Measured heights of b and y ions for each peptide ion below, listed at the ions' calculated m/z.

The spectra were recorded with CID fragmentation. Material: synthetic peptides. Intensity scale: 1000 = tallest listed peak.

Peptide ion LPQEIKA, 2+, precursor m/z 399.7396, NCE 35
m/z: 211.1441; relInt: 50; assignment: b2
m/z: 218.1499; relInt: 40; assignment: y2
m/z: 294.6712; relInt: 40; assignment: y5²⁺
m/z: 331.2340; relInt: 80; assignment: y3
m/z: 339.2027; relInt: 10; assignment: b3
m/z: 343.1976; relInt: 1000; assignment: y6²⁺
m/z: 355.2158; relInt: 110; assignment: b6²⁺
m/z: 460.2766; relInt: 40; assignment: y4
m/z: 468.2453; relInt: 90; assignment: b4
m/z: 581.3293; relInt: 130; assignment: b5
m/z: 588.3351; relInt: 160; assignment: y5
m/z: 685.3879; relInt: 160; assignment: y6
m/z: 709.4243; relInt: 30; assignment: b6

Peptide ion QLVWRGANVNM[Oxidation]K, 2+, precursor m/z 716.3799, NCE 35
m/z: 294.1482; relInt: 250; assignment: y2
m/z: 341.2183; relInt: 500; assignment: b3
m/z: 408.1911; relInt: 750; assignment: y3
m/z: 595.8086; relInt: 500; assignment: y10²⁺
m/z: 621.3025; relInt: 500; assignment: y5
m/z: 643.3271; relInt: 750; assignment: b11²⁺
m/z: 652.3506; relInt: 1000; assignment: y11²⁺
m/z: 683.3987; relInt: 500; assignment: b5
m/z: 749.3610; relInt: 500; assignment: y7
m/z: 811.4573; relInt: 500; assignment: b7
m/z: 905.4622; relInt: 250; assignment: y8
m/z: 925.5002; relInt: 500; assignment: b8
m/z: 1024.5687; relInt: 1000; assignment: b9
m/z: 1091.5415; relInt: 750; assignment: y9
m/z: 1138.6116; relInt: 750; assignment: b10
m/z: 1190.6099; relInt: 250; assignment: y10

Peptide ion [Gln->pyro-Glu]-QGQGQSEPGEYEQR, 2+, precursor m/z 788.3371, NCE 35
m/z: 297.1194; relInt: 50; assignment: b3
m/z: 303.1775; relInt: 20; assignment: y2
m/z: 354.1408; relInt: 30; assignment: b4
m/z: 432.2201; relInt: 50; assignment: y3
m/z: 482.1994; relInt: 360; assignment: b5
m/z: 569.2314; relInt: 70; assignment: b6
m/z: 595.2834; relInt: 160; assignment: y4
m/z: 640.2811; relInt: 20; assignment: y11²⁺
m/z: 698.2740; relInt: 160; assignment: b7
m/z: 704.3104; relInt: 10; assignment: y12²⁺
m/z: 724.3260; relInt: 30; assignment: y5
m/z: 878.4003; relInt: 1000; assignment: y7
m/z: 981.3908; relInt: 80; assignment: b10
m/z: 1007.4429; relInt: 70; assignment: y8
m/z: 1094.4749; relInt: 80; assignment: y9
m/z: 1144.4541; relInt: 40; assignment: b11
m/z: 1273.4967; relInt: 10; assignment: b12

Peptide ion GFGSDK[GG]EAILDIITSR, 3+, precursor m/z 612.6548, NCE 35
m/z: 205.0972; relInt: 10; assignment: b2
m/z: 262.1510; relInt: 180; assignment: y2
m/z: 295.1870; relInt: 20; assignment: y5²⁺
m/z: 349.1506; relInt: 10; assignment: b4
m/z: 363.1987; relInt: 460; assignment: y3
m/z: 409.2425; relInt: 100; assignment: y7²⁺
m/z: 453.7012; relInt: 20; assignment: b8²⁺
m/z: 464.1776; relInt: 30; assignment: b5
m/z: 465.7846; relInt: 40; assignment: y8²⁺
m/z: 476.2827; relInt: 790; assignment: y4
m/z: 501.3031; relInt: 70; assignment: y9²⁺
m/z: 510.2433; relInt: 300; assignment: b9²⁺
m/z: 566.7853; relInt: 630; assignment: b10²⁺
m/z: 589.3668; relInt: 240; assignment: y5
m/z: 624.2988; relInt: 180; assignment: b11²⁺
m/z: 680.8408; relInt: 1000; assignment: b12²⁺
m/z: 686.8934; relInt: 30; assignment: y11²⁺
m/z: 704.3937; relInt: 580; assignment: y6
m/z: 706.3155; relInt: 60; assignment: b6
m/z: 737.3828; relInt: 570; assignment: b13²⁺
m/z: 744.4069; relInt: 30; assignment: y12²⁺
m/z: 787.9067; relInt: 530; assignment: b14²⁺
m/z: 816.4336; relInt: 180; assignment: y14²⁺
m/z: 817.4778; relInt: 230; assignment: y7
m/z: 831.4227; relInt: 100; assignment: b15²⁺
m/z: 835.3581; relInt: 50; assignment: b7
m/z: 906.3952; relInt: 90; assignment: b8
m/z: 930.5618; relInt: 20; assignment: y8
m/z: 1001.5990; relInt: 10; assignment: y9
m/z: 1019.4792; relInt: 170; assignment: b9
m/z: 1132.5634; relInt: 20; assignment: b10
m/z: 1247.5902; relInt: 30; assignment: b11

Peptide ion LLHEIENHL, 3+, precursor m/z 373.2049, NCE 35
m/z: 132.1019; relInt: 40; assignment: y1
m/z: 227.1754; relInt: 30; assignment: b2
m/z: 247.1421; relInt: 40; assignment: b4²⁺
m/z: 269.1608; relInt: 30; assignment: y2
m/z: 303.6841; relInt: 40; assignment: b5²⁺
m/z: 313.1689; relInt: 20; assignment: y5²⁺
m/z: 364.2343; relInt: 310; assignment: b3
m/z: 368.2054; relInt: 40; assignment: b6²⁺
m/z: 383.2037; relInt: 70; assignment: y3
m/z: 425.2269; relInt: 70; assignment: b7²⁺
m/z: 446.2196; relInt: 300; assignment: y7²⁺
m/z: 493.2769; relInt: 260; assignment: b4
m/z: 502.7616; relInt: 1000; assignment: y8²⁺
m/z: 512.2463; relInt: 170; assignment: y4
m/z: 606.3610; relInt: 20; assignment: b5
m/z: 625.3304; relInt: 30; assignment: y5
m/z: 754.3730; relInt: 40; assignment: y6

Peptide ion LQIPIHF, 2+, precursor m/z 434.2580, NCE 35
m/z: 242.1499; relInt: 770; assignment: b2
m/z: 303.1452; relInt: 30; assignment: y2
m/z: 351.7185; relInt: 90; assignment: b6²⁺
m/z: 355.2340; relInt: 390; assignment: b3
m/z: 377.7159; relInt: 50; assignment: y6²⁺
m/z: 416.2292; relInt: 100; assignment: y3
m/z: 513.2820; relInt: 730; assignment: y4
m/z: 565.3708; relInt: 10; assignment: b5
m/z: 626.3661; relInt: 1000; assignment: y5
m/z: 754.4246; relInt: 20; assignment: y6

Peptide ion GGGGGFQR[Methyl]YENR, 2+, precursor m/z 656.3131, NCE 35
m/z: 229.0931; relInt: 10; assignment: b4
m/z: 286.1146; relInt: 20; assignment: b5
m/z: 289.1619; relInt: 570; assignment: y2
m/z: 366.1828; relInt: 20; assignment: b8²⁺
m/z: 418.2045; relInt: 60; assignment: y3
m/z: 433.1830; relInt: 30; assignment: b6
m/z: 440.2252; relInt: 10; assignment: y6²⁺
m/z: 512.2358; relInt: 10; assignment: b10²⁺
m/z: 513.7594; relInt: 40; assignment: y7²⁺
m/z: 542.2701; relInt: 40; assignment: y8²⁺
m/z: 561.2416; relInt: 40; assignment: b7
m/z: 569.2573; relInt: 30; assignment: b11²⁺
m/z: 570.7809; relInt: 50; assignment: y9²⁺
m/z: 581.2678; relInt: 230; assignment: y4
m/z: 599.2916; relInt: 130; assignment: y10²⁺
m/z: 627.8024; relInt: 50; assignment: y11²⁺
m/z: 731.3583; relInt: 80; assignment: b8
m/z: 751.3846; relInt: 10; assignment: y5
m/z: 894.4217; relInt: 70; assignment: b9
m/z: 1023.4643; relInt: 1000; assignment: b10
m/z: 1137.5072; relInt: 220; assignment: b11
m/z: 1140.5544; relInt: 10; assignment: y9

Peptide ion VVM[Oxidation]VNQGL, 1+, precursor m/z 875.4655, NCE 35
m/z: 317.1819; relInt: 20; assignment: y3
m/z: 346.1795; relInt: 220; assignment: b3
m/z: 431.2249; relInt: 150; assignment: y4
m/z: 445.2479; relInt: 170; assignment: b4
m/z: 530.2933; relInt: 150; assignment: y5
m/z: 559.2908; relInt: 320; assignment: b5
m/z: 677.3287; relInt: 420; assignment: y6
m/z: 687.3494; relInt: 1000; assignment: b6
m/z: 744.3709; relInt: 360; assignment: b7
m/z: 776.3971; relInt: 40; assignment: y7

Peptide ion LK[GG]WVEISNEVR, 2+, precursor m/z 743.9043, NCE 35
m/z: 274.1874; relInt: 60; assignment: y2
m/z: 356.2292; relInt: 170; assignment: b2
m/z: 403.2299; relInt: 30; assignment: y3
m/z: 485.7715; relInt: 20; assignment: b7²⁺
m/z: 517.2729; relInt: 100; assignment: y4
m/z: 542.3085; relInt: 300; assignment: b3
m/z: 604.3049; relInt: 410; assignment: y5
m/z: 607.3142; relInt: 10; assignment: b9²⁺
m/z: 641.3770; relInt: 210; assignment: b4
m/z: 656.8484; relInt: 30; assignment: b10²⁺
m/z: 687.3622; relInt: 250; assignment: y10²⁺
m/z: 717.3890; relInt: 360; assignment: y6
m/z: 770.4196; relInt: 140; assignment: b5
m/z: 846.4316; relInt: 480; assignment: y7
m/z: 883.5036; relInt: 250; assignment: b6
m/z: 945.5000; relInt: 470; assignment: y8
m/z: 970.5356; relInt: 70; assignment: b7
m/z: 1084.5786; relInt: 20; assignment: b8
m/z: 1131.5793; relInt: 1000; assignment: y9
m/z: 1213.6212; relInt: 70; assignment: b9
m/z: 1312.6896; relInt: 60; assignment: b10

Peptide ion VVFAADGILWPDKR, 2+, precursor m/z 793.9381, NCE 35
m/z: 303.2139; relInt: 760; assignment: y2
m/z: 346.2125; relInt: 70; assignment: b3
m/z: 417.2496; relInt: 70; assignment: b4
m/z: 418.2408; relInt: 60; assignment: y3
m/z: 464.2742; relInt: 20; assignment: y7²⁺
m/z: 488.2867; relInt: 130; assignment: b5
m/z: 492.7849; relInt: 70; assignment: y8²⁺
m/z: 515.2936; relInt: 820; assignment: y4
m/z: 550.2984; relInt: 20; assignment: y9²⁺
m/z: 585.8170; relInt: 60; assignment: y10²⁺
m/z: 603.3137; relInt: 260; assignment: b6
m/z: 621.3355; relInt: 130; assignment: y11²⁺
m/z: 660.3351; relInt: 250; assignment: b7
m/z: 694.8697; relInt: 560; assignment: y12²⁺
m/z: 701.3729; relInt: 930; assignment: y5
m/z: 706.8823; relInt: 30; assignment: b13²⁺
m/z: 744.4039; relInt: 80; assignment: y13²⁺
m/z: 773.4192; relInt: 330; assignment: b8
m/z: 814.4570; relInt: 680; assignment: y6
m/z: 886.5033; relInt: 370; assignment: b9
m/z: 927.5411; relInt: 120; assignment: y7
m/z: 984.5625; relInt: 1000; assignment: y8
m/z: 1072.5826; relInt: 580; assignment: b10
m/z: 1099.5895; relInt: 330; assignment: y9
m/z: 1169.6354; relInt: 20; assignment: b11
m/z: 1170.6266; relInt: 280; assignment: y10
m/z: 1241.6637; relInt: 80; assignment: y11
m/z: 1284.6624; relInt: 100; assignment: b12
m/z: 1388.7321; relInt: 90; assignment: y12
m/z: 1412.7573; relInt: 50; assignment: b13

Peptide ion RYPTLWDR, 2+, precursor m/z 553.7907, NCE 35
m/z: 175.1190; relInt: 320; assignment: y1
m/z: 290.1459; relInt: 20; assignment: y2
m/z: 320.1717; relInt: 90; assignment: b2
m/z: 394.2085; relInt: 30; assignment: y6²⁺
m/z: 475.7402; relInt: 20; assignment: y7²⁺
m/z: 476.2252; relInt: 40; assignment: y3
m/z: 518.2722; relInt: 60; assignment: b4
m/z: 589.3093; relInt: 30; assignment: y4
m/z: 631.3562; relInt: 180; assignment: b5
m/z: 690.3569; relInt: 20; assignment: y5
m/z: 787.4097; relInt: 370; assignment: y6
m/z: 817.4355; relInt: 160; assignment: b6
m/z: 932.4625; relInt: 1000; assignment: b7
m/z: 950.4730; relInt: 330; assignment: y7